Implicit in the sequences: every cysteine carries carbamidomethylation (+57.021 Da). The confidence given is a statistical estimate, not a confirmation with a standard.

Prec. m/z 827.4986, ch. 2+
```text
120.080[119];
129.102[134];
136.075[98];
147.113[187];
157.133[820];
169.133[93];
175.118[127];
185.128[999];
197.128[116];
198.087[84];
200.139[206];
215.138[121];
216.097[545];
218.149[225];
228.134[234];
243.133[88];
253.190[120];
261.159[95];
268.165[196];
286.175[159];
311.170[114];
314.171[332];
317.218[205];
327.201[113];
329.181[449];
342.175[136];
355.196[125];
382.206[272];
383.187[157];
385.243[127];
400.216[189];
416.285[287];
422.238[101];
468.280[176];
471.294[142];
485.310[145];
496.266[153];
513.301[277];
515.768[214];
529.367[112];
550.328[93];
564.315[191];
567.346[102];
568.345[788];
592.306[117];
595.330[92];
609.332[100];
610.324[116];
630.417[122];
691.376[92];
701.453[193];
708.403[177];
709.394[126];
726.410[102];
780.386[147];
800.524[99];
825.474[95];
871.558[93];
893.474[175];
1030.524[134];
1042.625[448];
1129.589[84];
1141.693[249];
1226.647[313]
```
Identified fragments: 147.113 [y1], 218.149 [y2], 317.218 [y3], 416.285 [y4], 529.367 [y5], 630.417 [y6], 701.453 [y7], 800.524 [y8], 871.558 [y9], 1042.625 [y11], 1141.693 [y12], 185.128 [b2], 286.175 [b3], 400.216 [b4], 513.301 [b5], 129.102 [y1-H2O], 200.139 [y2-H2O], 268.165 [b3-H2O], 382.206 [b4-H2O], 383.187 [b4-NH3], 157.133 [a2], 485.310 [a5], 197.128 [internal LT-H2O], 198.087 [internal TN-H2O], 215.138 [internal LT], 216.097 [internal TN], 228.134 [internal NL], 311.170 [internal LTN-H2O], 327.201 [internal NLV], 329.181 [internal LTN], 342.175 [internal VGNA], 385.243 [internal VATI]
Putative peptide: ALTNLVGNAVATIVVAK
ID confidence: 99%
Mass error: +0.1 ppm
Matched intensity: 61%
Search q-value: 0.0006
Residues whose order the peaks leave open: A1-L2, G7-N8

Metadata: The proteins had been digested by trypsin. Run on Q Exactive, fragmented with HCD.